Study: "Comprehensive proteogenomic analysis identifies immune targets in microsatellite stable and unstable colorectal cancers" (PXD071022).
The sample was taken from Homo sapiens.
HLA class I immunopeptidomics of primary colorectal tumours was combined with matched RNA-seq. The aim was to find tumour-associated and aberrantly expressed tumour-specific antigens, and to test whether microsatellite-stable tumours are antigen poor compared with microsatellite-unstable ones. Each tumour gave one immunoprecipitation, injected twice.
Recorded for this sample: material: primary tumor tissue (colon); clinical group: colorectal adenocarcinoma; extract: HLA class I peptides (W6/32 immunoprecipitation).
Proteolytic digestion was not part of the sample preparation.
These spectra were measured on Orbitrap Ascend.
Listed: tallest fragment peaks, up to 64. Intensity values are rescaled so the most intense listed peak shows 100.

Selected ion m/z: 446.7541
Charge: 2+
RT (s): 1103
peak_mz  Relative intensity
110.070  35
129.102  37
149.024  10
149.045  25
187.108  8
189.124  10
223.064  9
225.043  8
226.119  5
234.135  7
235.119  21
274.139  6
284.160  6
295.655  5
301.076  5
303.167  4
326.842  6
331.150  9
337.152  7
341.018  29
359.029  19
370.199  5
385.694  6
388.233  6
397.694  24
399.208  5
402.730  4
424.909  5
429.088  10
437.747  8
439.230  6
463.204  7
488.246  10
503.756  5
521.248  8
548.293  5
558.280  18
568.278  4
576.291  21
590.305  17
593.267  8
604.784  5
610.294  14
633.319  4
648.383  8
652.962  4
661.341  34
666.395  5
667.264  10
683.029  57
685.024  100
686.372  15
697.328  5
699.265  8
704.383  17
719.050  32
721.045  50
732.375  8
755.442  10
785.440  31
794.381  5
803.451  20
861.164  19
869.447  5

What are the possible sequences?
HPNNLKVA 99%

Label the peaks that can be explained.
- 189.124: y2
- 755.442: y7
- 235.119: b2
- 463.204: b4
- 576.291: b5
- 704.383: b6
- 803.451: b7
- 331.150: b3-H2O
- 558.280: b5-H2O
- 686.372: b6-H2O
- 785.440: b7-H2O
- 548.293: a5
- 437.747: precursor-H2O++
- 439.230: internal-PNNL
- 666.395: internal-PNNLKV
- 110.070: H immonium